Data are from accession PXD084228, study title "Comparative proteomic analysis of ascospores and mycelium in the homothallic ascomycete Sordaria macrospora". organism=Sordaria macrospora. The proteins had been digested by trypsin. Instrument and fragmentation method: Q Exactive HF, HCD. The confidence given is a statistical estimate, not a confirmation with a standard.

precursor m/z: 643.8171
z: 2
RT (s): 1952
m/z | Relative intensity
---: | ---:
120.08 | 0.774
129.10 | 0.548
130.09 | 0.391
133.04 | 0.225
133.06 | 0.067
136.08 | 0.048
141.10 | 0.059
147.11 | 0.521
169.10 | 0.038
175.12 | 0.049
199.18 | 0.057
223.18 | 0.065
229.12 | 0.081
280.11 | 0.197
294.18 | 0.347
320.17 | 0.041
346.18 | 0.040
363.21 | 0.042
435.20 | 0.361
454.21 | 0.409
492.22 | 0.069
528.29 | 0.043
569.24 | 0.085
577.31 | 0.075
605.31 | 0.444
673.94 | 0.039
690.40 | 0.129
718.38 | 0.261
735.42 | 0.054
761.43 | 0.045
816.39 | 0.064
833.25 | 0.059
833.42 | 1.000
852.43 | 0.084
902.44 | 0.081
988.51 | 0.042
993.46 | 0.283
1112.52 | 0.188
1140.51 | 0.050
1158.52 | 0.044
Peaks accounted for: {"y1 +K": 147.11, "y2 +F": 294.18, "y3 +C[+57.0215]": 454.21, "y4 +D": 569.24, "y7 +GII": 852.43, "b2 +RY": 320.17, "b3 +N[+0.9840]": 435.20, "b4 +G": 492.22, "b5 +I": 605.31, "b6 +I": 718.38, "b7 +D": 833.42, "b8 +C[+57.0215]": 993.46, "b9 +F": 1140.51, "y1-H2O": 129.10, "y1-NH3": 130.09, "y9-H2O": 1112.52, "b7-NH3": 816.39, "a5": 577.31, "a6": 690.40, "ID internal": 229.12, "imm F": 120.08, "imm C(cam)": 133.04, "imm Y": 136.08}
Proposed peptide: RYN[+0.9840]GIIDC[+57.0215]FK [0.99]
Modified residues: deamidation on N3 and carbamidomethylation on C8; Molecular formula: C57H87N15O17S; Theoretical neutral mass: 1285.6125 Da; Mass error: +5.5 ppm; Explained intensity: 86%; Backbone bonds with an ion: 8 of 9; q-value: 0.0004; Protein match: ADP/ATP translocase (SMACR_08176, A0A8S8ZKH8); Observed mass: 1285.620 Da; Order taken from the database: R1-Y2